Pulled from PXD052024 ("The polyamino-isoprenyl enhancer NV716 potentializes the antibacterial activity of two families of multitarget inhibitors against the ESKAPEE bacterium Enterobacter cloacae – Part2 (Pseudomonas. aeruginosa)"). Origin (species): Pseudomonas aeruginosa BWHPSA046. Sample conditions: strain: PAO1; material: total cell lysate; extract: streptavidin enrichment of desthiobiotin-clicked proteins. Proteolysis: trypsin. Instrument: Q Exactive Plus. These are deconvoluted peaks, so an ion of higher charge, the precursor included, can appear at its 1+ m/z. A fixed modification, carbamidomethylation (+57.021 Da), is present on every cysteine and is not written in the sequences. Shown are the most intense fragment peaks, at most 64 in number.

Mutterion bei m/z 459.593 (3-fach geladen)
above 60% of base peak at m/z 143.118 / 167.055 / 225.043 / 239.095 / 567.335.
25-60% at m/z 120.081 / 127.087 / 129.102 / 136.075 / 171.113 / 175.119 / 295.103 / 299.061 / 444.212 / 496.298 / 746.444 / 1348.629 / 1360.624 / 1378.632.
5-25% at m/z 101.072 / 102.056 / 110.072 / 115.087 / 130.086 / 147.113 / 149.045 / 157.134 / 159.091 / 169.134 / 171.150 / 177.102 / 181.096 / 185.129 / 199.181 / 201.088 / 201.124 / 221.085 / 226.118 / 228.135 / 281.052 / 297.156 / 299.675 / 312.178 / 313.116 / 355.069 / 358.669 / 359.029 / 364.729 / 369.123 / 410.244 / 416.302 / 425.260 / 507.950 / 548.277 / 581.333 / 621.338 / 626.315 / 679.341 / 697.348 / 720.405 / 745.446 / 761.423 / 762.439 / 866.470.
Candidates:
* TPQALDAIAAIHR, 99%
Modifications: none | Theoretical neutral mass: 1375.7572 Da | Explained intensity: 23% | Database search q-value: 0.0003 | Residues the ladder does not order: T1-D6
Assigned peaks: 175.119: y(1), 312.178: y(2), 425.260: y(3), 496.298: y(4), 567.335: y(5), 626.315: b(6), 697.348: b(7), 181.096: b(2)-H2O, 679.341: b(7)-H2O, 171.113: a(2), 297.156: int(PQA), 101.072: imm Q, 110.072: imm H